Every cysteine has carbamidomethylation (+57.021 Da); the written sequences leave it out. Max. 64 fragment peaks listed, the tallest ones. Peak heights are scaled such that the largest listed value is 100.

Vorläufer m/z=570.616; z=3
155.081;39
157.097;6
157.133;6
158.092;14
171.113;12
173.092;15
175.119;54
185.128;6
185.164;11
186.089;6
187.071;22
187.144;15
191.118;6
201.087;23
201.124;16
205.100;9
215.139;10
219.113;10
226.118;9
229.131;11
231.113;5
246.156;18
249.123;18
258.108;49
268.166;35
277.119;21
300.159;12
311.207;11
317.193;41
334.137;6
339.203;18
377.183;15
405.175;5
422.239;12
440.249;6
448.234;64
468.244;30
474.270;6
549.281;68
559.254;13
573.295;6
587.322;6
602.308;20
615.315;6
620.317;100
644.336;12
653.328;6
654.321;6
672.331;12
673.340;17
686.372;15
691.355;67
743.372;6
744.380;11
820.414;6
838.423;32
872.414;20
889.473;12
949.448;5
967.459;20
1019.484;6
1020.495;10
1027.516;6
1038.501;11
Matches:
  AGEFPGLAEFAATMAAR | probable, 90%
Modifications: none; Backbone bonds with an ion: 13 of 16; Neutral mass: 1708.826 Da
Matched peaks:
m/z 155.081: PG internal
m/z 157.133: LA-CO internal
m/z 158.092: y1-NH3
m/z 171.113: GL internal
m/z 173.092: AT internal
m/z 175.119: y1
m/z 185.128: LA internal
m/z 187.071: GE internal
m/z 191.118: FA-CO internal
m/z 201.087: AE internal
m/z 219.113: FA internal
m/z 229.131: y2-NH3
m/z 246.156: y2
m/z 249.123: EF-CO internal
m/z 258.108: b3
m/z 268.166: PGL internal
m/z 277.119: EF internal
m/z 317.193: y3
m/z 334.137: GEF internal
m/z 339.203: PGLA internal
m/z 377.183: a4
m/z 405.175: b4
m/z 448.234: y4
m/z 468.244: PGLAE internal
m/z 549.281: y5
m/z 559.254: b6
m/z 602.308: y6-H2O
m/z 615.315: PGLAEF internal
m/z 620.317: y6
m/z 644.336: a7
m/z 653.328: y13 2+
m/z 654.321: b7-H2O
m/z 672.331: b7
m/z 673.340: y7-H2O
m/z 691.355: y7
m/z 743.372: b8
m/z 820.414: y8-H2O
m/z 838.423: y8
m/z 872.414: b9
m/z 949.448: y9-H2O
m/z 967.459: y9
m/z 1019.484: b10
m/z 1020.495: y10-H2O
m/z 1038.501: y10

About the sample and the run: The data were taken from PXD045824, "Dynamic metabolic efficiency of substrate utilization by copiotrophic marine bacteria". Species in the dataset: Alteromonas macleodii and Ruegeria pomeroyi DSS-3. The sample: strain: DSS-3; material: cells; medium: glucose + acetate. For digestion, trypsin was used. Instrument of acquisition: Orbitrap Fusion.